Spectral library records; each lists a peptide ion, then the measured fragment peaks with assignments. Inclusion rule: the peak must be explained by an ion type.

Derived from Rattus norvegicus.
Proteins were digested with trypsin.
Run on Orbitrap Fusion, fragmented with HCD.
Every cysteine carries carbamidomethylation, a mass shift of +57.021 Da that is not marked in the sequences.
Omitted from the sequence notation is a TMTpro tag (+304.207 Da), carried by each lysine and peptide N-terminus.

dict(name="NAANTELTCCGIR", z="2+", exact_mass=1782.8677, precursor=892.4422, productMz=[158.092, 175.119, 288.203, 305.214, 321.069, 345.224, 378.090, 391.262, 419.257, 462.300, 488.229, 490.294, 505.255, 533.336, 561.331, 648.259, 665.285, 675.375, 766.333, 776.421, 879.419, 905.465, 1008.461, 1018.547, 1109.505, 1206.521, 1223.553, 1294.586, 1365.624, 1479.664], i=[18, 63, 16, 21, 10, 12, 11, 19, 100, 18, 18, 43, 14, 9, 27, 13, 13, 27, 19, 9, 52, 28, 9, 11, 14, 11, 17, 19, 27, 9], assignment=["y1-17", "y1", "y2", "intact tag", "int CC", "y3", "int CCG", "a1", "b1", "a2", "y4-17", "b2", "y4", "a3", "b3", "y5-17", "y5", "b4", "y6", "b5", "y7", "b6", "y8", "b7", "y9", "y10-17", "y10", "y11", "y12", "b11-17"])
Reliability: high, 99%

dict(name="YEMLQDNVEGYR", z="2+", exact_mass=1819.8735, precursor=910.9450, productMz=[136.076, 158.093, 175.119, 305.215, 321.156, 357.177, 358.136, 378.178, 395.204, 440.284, 468.278, 506.236, 507.220, 524.247, 597.322, 623.315, 700.366, 720.332, 728.364, 737.359, 841.446, 980.442, 1084.530, 1093.525, 1198.573, 1224.568, 1353.612], i=[25, 16, 37, 36, 6, 6, 5, 5, 61, 10, 24, 5, 5, 6, 28, 5, 7, 21, 26, 100, 9, 5, 10, 9, 6, 8, 6], assignment=["imm(Y)", "y1-17", "y1", "intact tag", "y2-17", "int LQD", "int QDN", "y3-17", "y3", "a1", "b1", "y4-18", "y4-17", "y4", "b2", "y5", "a3", "y6-17", "b3", "y6", "b4", "y8", "b6", "y9", "b7", "y10", "y11"])
Reliability: high, 99%

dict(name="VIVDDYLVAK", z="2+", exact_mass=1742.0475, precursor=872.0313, productMz=[136.076, 305.214, 376.288, 394.124, 404.283, 443.214, 451.320, 489.372, 507.210, 517.367, 522.357, 588.441, 616.435, 621.426, 731.463, 734.510, 846.490, 897.573, 981.559, 1009.554, 1012.600, 1094.640, 1122.636, 1127.624, 1221.703], i=[10, 44, 52, 4, 100, 3, 62, 5, 4, 50, 56, 5, 15, 26, 18, 9, 46, 7, 6, 30, 4, 6, 19, 4, 8], assignment=["imm(Y)", "intact tag", "a1", "int DDY", "b1", "int IVDD", "y1", "a2", "int DDYL", "b2", "y2", "a3", "b3", "y3", "b4", "y4", "b5", "y5", "a6", "b6", "y6", "a7", "b7", "y7", "b8"])
Reliability: high, 99%

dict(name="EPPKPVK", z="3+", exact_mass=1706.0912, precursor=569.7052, productMz=[305.215, 406.262, 434.257, 451.320, 530.363, 530.837, 531.311, 540.376, 550.389, 588.902, 627.416, 629.430, 637.428, 647.442, 823.536], i=[40, 41, 100, 44, 10, 8, 6, 6, 6, 14, 29, 4, 54, 77, 9], assignment=["intact tag", "a1", "b1", "y1", "int PK", "b4(2+)", "b2", "y4(2+)", "y2", "y5(2+)", "int PPK", "y3-18", "y6(2+)", "y3", "int PPKPV"])
Reliability: high, 99%

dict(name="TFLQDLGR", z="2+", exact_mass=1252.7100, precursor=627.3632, productMz=[120.081, 158.093, 175.119, 215.114, 232.141, 305.215, 328.198, 345.225, 357.177, 406.262, 443.226, 460.252, 504.246, 553.331, 666.416, 701.395, 848.463, 909.502], i=[10, 15, 50, 9, 6, 6, 5, 100, 7, 11, 4, 4, 4, 17, 10, 5, 4, 17], assignment=["imm(F)", "y1-17", "y1", "y2-17", "y2", "intact tag", "y3-17", "y3", "int LQD", "b1", "y4-17", "y4", "int FLQD", "b2", "b3", "y6", "y7", "b5"])
Reliability: high, 99%